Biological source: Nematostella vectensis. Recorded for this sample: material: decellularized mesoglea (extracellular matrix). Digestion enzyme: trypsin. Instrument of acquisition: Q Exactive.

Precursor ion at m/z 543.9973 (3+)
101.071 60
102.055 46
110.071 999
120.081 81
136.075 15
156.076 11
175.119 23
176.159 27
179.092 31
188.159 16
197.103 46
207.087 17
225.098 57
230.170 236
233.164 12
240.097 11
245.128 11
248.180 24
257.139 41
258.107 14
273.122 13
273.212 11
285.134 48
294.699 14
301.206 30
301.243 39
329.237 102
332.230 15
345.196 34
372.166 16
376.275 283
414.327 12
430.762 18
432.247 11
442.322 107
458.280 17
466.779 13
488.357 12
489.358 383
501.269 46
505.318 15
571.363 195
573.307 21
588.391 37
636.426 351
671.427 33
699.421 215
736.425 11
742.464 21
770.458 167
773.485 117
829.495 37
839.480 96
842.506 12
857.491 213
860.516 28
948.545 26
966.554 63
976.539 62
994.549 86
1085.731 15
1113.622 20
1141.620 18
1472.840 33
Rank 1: (+229.16)-VIEQASHFLK(+229.16)
Confidence: confident
PTMs: a TMT 6/10/11-plex tag on the N-terminus and a TMT 6/10/11-plex tag on K10
Theoretical neutral mass: 1628.9656 Da
Mass error: +2.8 ppm
Share of listed intensity explained: 89%
Bonds covered: 9 of 9
Taxon: Nematostella vectensis
Measured neutral mass: 1628.970 Da
Ions assigned: y1 = 376.275; y2 = 489.358; y3 = 636.426; y4 = 773.485; y5 = 860.516; y5²⁺ = 430.762; b1 = 329.237; b2 = 442.322; b3 = 571.363; b4 = 699.421; b5 = 770.458; b6 = 857.491; b7 = 994.549; b8 = 1141.620; y5-H2O = 842.506; b6-H2O = 839.480; b7-H2O = 976.539; a1 = 301.243; a2 = 414.327; a4 = 671.427; a5 = 742.464; a6 = 829.495; a7 = 966.554; a8 = 1113.622; internal SH-CO = 197.103; internal SH-H2O = 207.087; internal SH = 225.098; internal EQ-H2O = 240.097; internal HF-CO = 257.139; internal EQ = 258.107; internal HF = 285.134; internal SHF = 372.166; Imm-Q = 101.071; Imm-E = 102.055; Imm-H = 110.071; Imm-F = 120.081; intact tag = 230.170